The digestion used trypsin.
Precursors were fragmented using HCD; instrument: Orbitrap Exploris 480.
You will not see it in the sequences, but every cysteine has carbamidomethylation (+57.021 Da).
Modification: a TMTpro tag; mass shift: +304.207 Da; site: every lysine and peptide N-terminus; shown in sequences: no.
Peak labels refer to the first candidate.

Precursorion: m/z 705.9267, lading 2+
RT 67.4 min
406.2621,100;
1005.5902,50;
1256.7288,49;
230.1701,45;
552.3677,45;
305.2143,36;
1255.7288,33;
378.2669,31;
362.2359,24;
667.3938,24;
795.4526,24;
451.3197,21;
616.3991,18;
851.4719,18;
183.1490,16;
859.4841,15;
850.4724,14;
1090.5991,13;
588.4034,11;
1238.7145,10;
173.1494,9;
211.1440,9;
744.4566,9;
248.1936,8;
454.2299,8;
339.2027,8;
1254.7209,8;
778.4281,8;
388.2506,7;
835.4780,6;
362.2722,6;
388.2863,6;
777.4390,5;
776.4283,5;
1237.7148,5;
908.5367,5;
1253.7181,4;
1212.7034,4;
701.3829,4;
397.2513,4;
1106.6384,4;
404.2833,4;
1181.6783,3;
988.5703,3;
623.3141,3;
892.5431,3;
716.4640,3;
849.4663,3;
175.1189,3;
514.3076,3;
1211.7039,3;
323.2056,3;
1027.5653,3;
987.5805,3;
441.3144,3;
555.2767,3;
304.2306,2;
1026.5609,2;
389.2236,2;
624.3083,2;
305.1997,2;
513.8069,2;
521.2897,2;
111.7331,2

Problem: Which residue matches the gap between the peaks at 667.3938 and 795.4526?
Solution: The gap amounts to 128.0588; the matching residue is glutamine (Q) at residue mass 128.0586.

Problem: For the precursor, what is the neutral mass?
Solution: The neutral mass is 1409.839 Da, from (m/z − 1.00728) × 2.

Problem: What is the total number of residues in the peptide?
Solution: 7 residues in total.

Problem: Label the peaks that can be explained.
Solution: 451.3197 [y1 +K], 552.3677 [y2 +T], 667.3938 [y3 +D], 795.4526 [y4 +Q], 908.5367 [y5 +I], 1005.5902 [y6 +P], 406.2621 [b1 +T], 616.3991 [b3 +PI], 744.4566 [b4 +Q], 859.4841 [b5 +D], 777.4390 [y4-H2O], 778.4281 [y4-NH3], 389.2236 [y4-H2O++], 987.5805 [y6-H2O], 988.5703 [y6-NH3], 378.2669 [a1], 588.4034 [a3], 716.4640 [a4], 183.1490 [internal PI-CO], 211.1440 [internal PI], 339.2027 [internal PIQ], 454.2299 [internal PIQD], 555.2767 [internal PIQDT], 305.2143 [whole tag]

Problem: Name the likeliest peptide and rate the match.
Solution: TPIQDTK
Reliability: 0.99

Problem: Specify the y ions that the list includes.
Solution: y1, y2, y3, y4, y5 and y6.

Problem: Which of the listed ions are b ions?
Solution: b1, b3, b4 and b5.